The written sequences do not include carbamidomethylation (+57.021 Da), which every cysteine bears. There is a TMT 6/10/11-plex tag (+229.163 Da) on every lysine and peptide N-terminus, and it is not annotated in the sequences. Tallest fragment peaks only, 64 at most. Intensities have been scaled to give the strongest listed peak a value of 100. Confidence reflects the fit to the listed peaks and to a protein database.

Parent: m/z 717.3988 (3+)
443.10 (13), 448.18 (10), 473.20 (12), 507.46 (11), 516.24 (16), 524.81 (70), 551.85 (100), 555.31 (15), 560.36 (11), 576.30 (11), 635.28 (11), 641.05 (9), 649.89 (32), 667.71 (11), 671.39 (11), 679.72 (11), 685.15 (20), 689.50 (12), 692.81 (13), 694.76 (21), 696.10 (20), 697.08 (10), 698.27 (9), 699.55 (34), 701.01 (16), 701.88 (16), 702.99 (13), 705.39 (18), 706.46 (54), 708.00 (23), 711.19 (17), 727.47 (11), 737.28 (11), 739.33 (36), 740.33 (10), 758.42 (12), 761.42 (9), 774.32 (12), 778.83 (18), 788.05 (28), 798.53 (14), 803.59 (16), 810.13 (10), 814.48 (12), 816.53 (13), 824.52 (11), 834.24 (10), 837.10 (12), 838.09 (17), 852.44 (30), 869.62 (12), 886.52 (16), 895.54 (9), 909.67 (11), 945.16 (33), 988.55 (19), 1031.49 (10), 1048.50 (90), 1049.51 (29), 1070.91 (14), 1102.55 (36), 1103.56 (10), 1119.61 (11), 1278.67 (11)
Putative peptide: LIVSSSSQAPVIYQWSR, probability 99%
Modified residues: only the fixed ones
Molecular formula: C95[13C]4H157N24[15N]O28
Matched intensity: 55%
Cleavages seen: 10 of 16
From protein: Leucine-rich repeat LGI family member 3 (LGI3, Q8N145)
Protein's organism: Homo sapiens
Residues whose order the peaks leave open: L1-V3, S7-Q8, P10-V11
Ions assigned:
448.18,y(3)
576.30,y(4)
739.33,y(5)
852.44,y(6)
1048.50,y(8)
524.81,y(8)²⁺
1119.61,y(9)
560.36,y(9)²⁺
667.71,y(11)²⁺
555.31,b(3)
816.53,b(6)
1031.49,b(8)
1102.55,b(9)
551.85,b(9)²⁺
649.89,b(11)²⁺
706.46,b(12)²⁺
788.05,b(13)²⁺
945.16,b(15)²⁺
988.55,b(16)²⁺
507.46,b(8)-H2O²⁺
798.53,y(14)²⁺ or b(6)-H2O
740.33,y(5) iso1
1049.51,y(8) iso1
1103.56,b(9) iso1

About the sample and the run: Sampled organism(s): Homo sapiens. Proteolytic enzyme: trypsin. Mass spectrometer Orbitrap Fusion, fragmentation CID. Fragment tolerance: 0.5 m/z.